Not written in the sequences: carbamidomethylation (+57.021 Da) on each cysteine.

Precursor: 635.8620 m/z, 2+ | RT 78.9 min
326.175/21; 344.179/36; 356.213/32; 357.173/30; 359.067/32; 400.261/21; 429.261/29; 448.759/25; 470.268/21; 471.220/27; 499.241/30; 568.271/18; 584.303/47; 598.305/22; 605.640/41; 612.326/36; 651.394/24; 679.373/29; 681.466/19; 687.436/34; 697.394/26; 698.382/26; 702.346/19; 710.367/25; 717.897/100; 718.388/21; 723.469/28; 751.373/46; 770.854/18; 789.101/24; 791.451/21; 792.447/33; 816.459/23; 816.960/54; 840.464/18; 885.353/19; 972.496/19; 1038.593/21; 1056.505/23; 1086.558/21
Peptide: IENNILIVETI
Assignment confidence: high
Could also be: n/a
Modifications: none
Elemental formula: C57H99N13O19
Explained intensity: 24%
Bond coverage: 5 of 10
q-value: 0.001
Source protein: NfeD-like C-terminal, partner-binding (SAMN05444388_10854, A0A1M5R8K9)
Location: 176-186
Precursor neutral mass: 1269.709 Da
Residues whose order the peaks leave open: I1-N3, I7-E9, T10-I11
Peak identities:
- 687.436: y6
- 357.173: b3
- 471.220: b4
- 584.303: b5
- 697.394: b6
- 1038.593: b9
- 344.179: y3-H2O
- 679.373: b6-H2O
- 792.447: b7-H2O

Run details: The sample originates from Flavobacterium johnsoniae. Recorded for this sample: medium: CYE medium. The protein sample was treated with trypsin for digestion. MS/MS acquired on timsTOF Pro.